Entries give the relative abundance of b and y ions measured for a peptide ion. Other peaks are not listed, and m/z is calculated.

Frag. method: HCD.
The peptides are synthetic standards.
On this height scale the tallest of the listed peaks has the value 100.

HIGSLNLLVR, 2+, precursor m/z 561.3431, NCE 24
175.119/4 y1
251.150/81 b2
308.172/2 b3
387.271/1 y3
395.204/2 b4
492.814/5 y9²⁺
508.288/1 b5
614.398/3 y5
727.482/2 y6
814.515/4 y7
848.499/2 b8
871.536/100 y8
947.567/2 b9
984.620/19 y9

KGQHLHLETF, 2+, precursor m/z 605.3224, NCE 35
166.086/77 y1
186.124/8 b2
267.134/82 y2
314.182/10 b3
351.196/100 b6²⁺
396.177/4 y3
407.738/70 b7²⁺
451.241/25 b4
472.259/91 b8²⁺
522.783/29 b9²⁺
541.275/2 y9²⁺
564.325/38 b5
646.320/17 y5
701.384/48 b6
759.404/4 y6
814.468/19 b7
896.462/3 y7
943.511/14 b8
1044.558/2 b9
1081.542/6 y9

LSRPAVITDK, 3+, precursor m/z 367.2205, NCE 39
147.113/100 y1
179.116/1 b3²⁺
201.123/7 b2
262.140/82 y2
357.224/42 b3
363.187/69 y3
454.277/10 b4
476.271/18 y4
477.274/2 b9²⁺
493.785/3 y9²⁺
525.314/68 b5
575.340/3 y5
624.383/44 b6
646.377/3 y6
743.430/4 y7